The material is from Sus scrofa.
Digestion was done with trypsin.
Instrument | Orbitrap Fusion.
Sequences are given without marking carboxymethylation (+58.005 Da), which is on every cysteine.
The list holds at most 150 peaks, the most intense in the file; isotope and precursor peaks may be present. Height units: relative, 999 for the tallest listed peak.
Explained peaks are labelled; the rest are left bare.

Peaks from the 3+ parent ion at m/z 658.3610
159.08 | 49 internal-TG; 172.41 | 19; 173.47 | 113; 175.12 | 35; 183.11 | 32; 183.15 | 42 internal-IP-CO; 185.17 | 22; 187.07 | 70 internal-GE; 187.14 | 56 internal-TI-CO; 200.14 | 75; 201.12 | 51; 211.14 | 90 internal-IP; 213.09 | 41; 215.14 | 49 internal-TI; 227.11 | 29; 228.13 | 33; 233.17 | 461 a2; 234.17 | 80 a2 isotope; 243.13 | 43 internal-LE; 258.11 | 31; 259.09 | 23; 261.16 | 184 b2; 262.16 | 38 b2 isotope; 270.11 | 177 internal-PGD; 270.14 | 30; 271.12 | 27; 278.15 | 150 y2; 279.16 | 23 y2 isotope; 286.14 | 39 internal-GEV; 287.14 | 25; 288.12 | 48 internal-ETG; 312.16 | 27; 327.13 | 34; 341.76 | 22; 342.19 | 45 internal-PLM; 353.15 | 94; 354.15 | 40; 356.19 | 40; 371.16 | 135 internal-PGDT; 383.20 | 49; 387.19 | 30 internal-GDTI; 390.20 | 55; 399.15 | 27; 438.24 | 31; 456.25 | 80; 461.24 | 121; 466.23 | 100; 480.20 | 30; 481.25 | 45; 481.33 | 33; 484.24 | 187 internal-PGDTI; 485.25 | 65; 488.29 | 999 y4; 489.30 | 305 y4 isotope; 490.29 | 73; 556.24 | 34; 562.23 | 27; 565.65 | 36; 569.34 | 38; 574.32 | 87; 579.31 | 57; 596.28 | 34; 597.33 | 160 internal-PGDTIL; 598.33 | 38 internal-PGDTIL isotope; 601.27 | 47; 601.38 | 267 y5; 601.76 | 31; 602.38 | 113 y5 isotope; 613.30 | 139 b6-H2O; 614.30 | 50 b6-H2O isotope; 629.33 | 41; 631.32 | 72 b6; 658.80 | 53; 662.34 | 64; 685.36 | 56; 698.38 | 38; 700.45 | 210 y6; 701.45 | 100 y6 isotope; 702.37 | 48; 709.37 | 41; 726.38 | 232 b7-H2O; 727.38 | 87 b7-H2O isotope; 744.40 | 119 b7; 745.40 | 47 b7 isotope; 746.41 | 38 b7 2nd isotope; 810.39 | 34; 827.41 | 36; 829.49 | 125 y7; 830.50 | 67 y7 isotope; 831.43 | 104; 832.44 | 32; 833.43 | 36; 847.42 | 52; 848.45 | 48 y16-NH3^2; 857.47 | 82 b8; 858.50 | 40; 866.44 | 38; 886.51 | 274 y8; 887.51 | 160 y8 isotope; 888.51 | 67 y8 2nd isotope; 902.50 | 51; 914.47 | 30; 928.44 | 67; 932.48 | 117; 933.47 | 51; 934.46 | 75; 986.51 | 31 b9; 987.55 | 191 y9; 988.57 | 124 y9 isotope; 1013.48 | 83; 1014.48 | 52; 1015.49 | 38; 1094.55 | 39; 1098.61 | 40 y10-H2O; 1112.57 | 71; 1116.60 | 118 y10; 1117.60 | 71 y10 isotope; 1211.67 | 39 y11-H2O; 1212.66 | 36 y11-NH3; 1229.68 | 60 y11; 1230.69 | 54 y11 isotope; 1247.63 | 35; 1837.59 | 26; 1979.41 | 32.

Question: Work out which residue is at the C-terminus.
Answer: Lysine, written K.

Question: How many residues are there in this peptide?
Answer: It has 18 residues.

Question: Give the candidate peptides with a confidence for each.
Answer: IFPGDTILETGEVIPLMK
Conf.: 0.99
Likely also present: NLQQEISDLTEQIAEGGK (3+, m/z 658.33): b2 = 228.13, b3 = 356.19, y4 = 390.20, y5 = 461.24, y6 = 574.32, b8 = 928.44, y9 = 932.48